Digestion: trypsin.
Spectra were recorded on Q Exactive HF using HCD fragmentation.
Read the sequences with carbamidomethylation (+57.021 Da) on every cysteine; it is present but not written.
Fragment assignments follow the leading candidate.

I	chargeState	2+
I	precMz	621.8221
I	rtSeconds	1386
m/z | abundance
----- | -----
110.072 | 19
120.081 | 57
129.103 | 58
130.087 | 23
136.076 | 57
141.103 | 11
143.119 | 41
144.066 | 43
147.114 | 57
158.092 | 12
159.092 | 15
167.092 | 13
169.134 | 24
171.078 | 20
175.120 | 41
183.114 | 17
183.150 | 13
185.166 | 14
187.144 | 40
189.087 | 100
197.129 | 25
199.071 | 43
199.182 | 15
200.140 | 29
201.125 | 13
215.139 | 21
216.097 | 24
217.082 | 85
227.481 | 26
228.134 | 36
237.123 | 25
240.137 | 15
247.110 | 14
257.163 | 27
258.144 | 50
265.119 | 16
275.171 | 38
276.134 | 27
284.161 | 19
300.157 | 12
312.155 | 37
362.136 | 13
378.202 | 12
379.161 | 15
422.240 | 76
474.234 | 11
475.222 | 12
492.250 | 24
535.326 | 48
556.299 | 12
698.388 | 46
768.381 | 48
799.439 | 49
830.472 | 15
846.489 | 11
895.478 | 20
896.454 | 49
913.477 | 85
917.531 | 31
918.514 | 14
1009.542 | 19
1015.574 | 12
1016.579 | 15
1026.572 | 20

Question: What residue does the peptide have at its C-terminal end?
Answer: That is lysine (K).

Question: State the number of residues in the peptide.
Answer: The peptide is 10 residues long.

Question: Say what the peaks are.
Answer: 147.114 y1 +K; 275.171 y2 +Q; 422.240 y3 +F; 535.326 y4 +L; 698.388 y5 +Y; 799.439 y6 +T; 913.477 y7 +N; 1026.572 y8 +L; 217.082 b2 +DT; 129.103 y1-H2O; 130.087 y1-NH3; 257.163 y2-H2O; 258.144 y2-NH3; 895.478 y7-H2O; 896.454 y7-NH3; 1009.542 y8-NH3; 199.071 b2-H2O; 312.155 b3-H2O; 189.087 a2; 187.144 int. TL-CO; 197.129 int. TL-H2O; 200.140 int. LN-CO; 215.139 int. TL; 216.097 int. NT; 228.134 int. LN; 237.123 int. TY-CO; 247.110 int. TY-H2O; 265.119 int. TY; 276.134 int. FQ; 378.202 int. TYL; 379.161 int. NTY; 120.081 imm F; 136.076 imm Y

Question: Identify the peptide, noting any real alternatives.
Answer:
- DTLNTYLFQK - 0.99

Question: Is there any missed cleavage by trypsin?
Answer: None.

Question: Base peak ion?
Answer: It is a2 at m/z 189.087: the first 2 residues (DT), charge 1+, minus CO.

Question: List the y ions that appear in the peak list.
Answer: y1, y2, y3, y4, y5, y6, y7 and y8.